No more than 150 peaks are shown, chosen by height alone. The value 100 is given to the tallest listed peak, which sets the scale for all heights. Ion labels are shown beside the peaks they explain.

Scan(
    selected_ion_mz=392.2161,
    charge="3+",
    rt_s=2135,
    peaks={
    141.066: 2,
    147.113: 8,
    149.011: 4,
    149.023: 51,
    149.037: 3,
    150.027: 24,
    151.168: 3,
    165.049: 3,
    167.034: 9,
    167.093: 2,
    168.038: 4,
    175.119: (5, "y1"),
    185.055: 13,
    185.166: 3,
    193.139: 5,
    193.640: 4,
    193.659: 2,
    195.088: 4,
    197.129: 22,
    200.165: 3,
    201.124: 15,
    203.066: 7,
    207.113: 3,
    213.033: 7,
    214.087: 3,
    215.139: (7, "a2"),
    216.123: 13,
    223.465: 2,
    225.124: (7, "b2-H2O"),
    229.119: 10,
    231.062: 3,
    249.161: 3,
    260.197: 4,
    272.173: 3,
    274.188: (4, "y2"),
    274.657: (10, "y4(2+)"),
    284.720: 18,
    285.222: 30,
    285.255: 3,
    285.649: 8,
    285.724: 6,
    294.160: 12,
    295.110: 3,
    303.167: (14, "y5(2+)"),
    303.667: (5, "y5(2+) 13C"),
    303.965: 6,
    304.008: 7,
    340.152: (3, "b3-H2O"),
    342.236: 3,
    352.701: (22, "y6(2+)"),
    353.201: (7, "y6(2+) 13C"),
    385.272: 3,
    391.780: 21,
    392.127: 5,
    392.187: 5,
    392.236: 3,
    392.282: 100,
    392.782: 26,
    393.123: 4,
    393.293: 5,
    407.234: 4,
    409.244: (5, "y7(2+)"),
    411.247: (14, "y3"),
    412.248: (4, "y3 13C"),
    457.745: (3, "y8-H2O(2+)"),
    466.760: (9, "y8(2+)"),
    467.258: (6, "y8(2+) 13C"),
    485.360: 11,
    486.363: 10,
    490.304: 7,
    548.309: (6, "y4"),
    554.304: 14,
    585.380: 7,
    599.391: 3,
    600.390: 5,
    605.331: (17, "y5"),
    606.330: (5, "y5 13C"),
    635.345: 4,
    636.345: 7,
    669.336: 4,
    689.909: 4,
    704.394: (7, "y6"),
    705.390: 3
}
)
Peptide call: ELDLVGHHVR, probability 99%
Calculated mass: 1173.6255 Da
Share of listed intensity explained: 21%
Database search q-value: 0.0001
Measured neutral mass: 1173.626 Da
Order not shown by the fragments: E1-L2

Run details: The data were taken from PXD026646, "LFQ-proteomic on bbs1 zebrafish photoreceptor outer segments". The sample originates from Danio rerio. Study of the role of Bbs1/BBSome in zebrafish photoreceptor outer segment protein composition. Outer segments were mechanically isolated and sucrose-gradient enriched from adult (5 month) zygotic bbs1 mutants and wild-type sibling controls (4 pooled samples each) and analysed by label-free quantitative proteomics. Sample conditions: material: photoreceptor outer segments (retina); genotype: bbs1 knockout; time: adult, 5 months; extract: sucrose gradient enriched outer segments. Proteolytic enzyme: trypsin. Note that the data were acquired on Q Exactive HF with HCD fragmentation.